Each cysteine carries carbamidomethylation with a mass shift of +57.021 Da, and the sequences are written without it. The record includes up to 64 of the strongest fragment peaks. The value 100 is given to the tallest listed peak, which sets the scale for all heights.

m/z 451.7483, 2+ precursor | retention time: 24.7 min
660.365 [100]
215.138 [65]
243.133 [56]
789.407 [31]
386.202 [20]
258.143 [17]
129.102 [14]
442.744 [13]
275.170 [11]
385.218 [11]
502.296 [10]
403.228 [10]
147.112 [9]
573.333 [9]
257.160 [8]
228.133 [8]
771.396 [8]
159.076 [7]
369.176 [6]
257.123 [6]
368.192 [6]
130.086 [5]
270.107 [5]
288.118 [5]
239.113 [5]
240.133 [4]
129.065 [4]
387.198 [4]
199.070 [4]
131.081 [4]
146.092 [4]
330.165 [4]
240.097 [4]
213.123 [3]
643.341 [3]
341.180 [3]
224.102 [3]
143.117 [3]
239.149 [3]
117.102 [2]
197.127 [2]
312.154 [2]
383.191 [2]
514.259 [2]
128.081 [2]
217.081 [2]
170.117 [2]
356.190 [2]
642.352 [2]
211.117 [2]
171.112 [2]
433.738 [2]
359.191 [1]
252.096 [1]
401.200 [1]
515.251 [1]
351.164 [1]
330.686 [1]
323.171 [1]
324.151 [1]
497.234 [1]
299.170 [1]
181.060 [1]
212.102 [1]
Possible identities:
- IESAVQQK (prob. 99%)
Molecular formula: C38H67N11O14
Precursor mass error: -5.4 ppm
Share of listed intensity explained: 86%
Bonds covered: 7 of 7
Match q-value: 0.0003
Protein match: AT-rich interactive domain-containing protein 2 (ARID2, Q68CP9)
Location: 1570-1577
Protein's organism: Homo sapiens
Precursor neutral mass: 901.482 Da
Specificity: one end was not made by the enzyme
Peak annotations:
- 129.102: y1-H2O
- 130.086: y1-NH3
- 131.081: int. SA-CO
- 143.117: int. AV-CO
- 147.112: y1
- 159.076: int. SA
- 171.112: int. AV
- 199.070: int. ES-H2O
- 215.138: a2
- 217.081: int. ES
- 228.133: int. VQ
- 243.133: b2
- 257.123: int. QQ
- 257.160: y2-H2O
- 258.143: y2-NH3
- 270.107: int. ESA-H2O
- 275.170: y2
- 288.118: int. ESA
- 299.170: int. AVQ
- 312.154: b3-H2O
- 330.165: b3
- 330.686: y6^2
- 356.190: int. VQQ
- 383.191: b4-H2O
- 385.218: y3-H2O
- 386.202: y3-NH3
- 401.200: b4
- 403.228: y3
- 442.744: p-H2O^2
- 502.296: y4
- 573.333: y5
- 642.352: y6-H2O
- 643.341: y6-NH3
- 660.365: y6
- 771.396: y7-H2O
- 789.407: y7

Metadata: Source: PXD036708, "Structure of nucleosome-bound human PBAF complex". Origin (species): Homo sapiens. Recorded for this sample: strain: Expi293F; material: purified recombinant PBAF complex bound to acetylated nucleosome; treatment: DSS cross-linking with ADP-BeF3. Proteolysis: trypsin. The instrument in this experiment was Q Exactive; ions were fragmented by HCD.